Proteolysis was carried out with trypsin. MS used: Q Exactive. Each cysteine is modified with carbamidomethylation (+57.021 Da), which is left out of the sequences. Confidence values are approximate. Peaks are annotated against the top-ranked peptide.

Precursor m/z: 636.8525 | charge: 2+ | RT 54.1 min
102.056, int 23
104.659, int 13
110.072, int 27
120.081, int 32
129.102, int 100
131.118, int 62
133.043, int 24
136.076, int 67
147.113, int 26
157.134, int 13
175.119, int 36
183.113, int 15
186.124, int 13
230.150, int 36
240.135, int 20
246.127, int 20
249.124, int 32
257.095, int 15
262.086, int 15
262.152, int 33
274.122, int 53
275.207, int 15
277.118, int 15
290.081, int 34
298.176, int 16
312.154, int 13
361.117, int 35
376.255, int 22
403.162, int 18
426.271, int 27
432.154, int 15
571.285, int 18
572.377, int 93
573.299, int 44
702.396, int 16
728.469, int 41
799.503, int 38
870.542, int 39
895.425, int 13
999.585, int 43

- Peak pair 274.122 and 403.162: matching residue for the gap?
  The observed gap, 129.040, agrees with the residue mass of glutamate (E), 129.043.

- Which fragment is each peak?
  147.113 (y1), 275.207 (y2), 376.255 (y3), 572.377 (y5), 728.469 (y7), 799.503 (y8), 870.542 (y9), 999.585 (y10), 274.122 (b2), 403.162 (b3), 129.102 (y1-H2O), 246.127 (a2), 298.176 (int. PVT), 361.117 (int. CEA), 426.271 (int. PVTK), 432.154 (int. CEAA), 102.056 (immonium E), 133.043 (immonium C(cam))

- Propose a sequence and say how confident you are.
  1. ICEAAGVPVTKK	99%

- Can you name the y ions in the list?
  y1, y2, y3, y5, y7, y8, y9 and y10.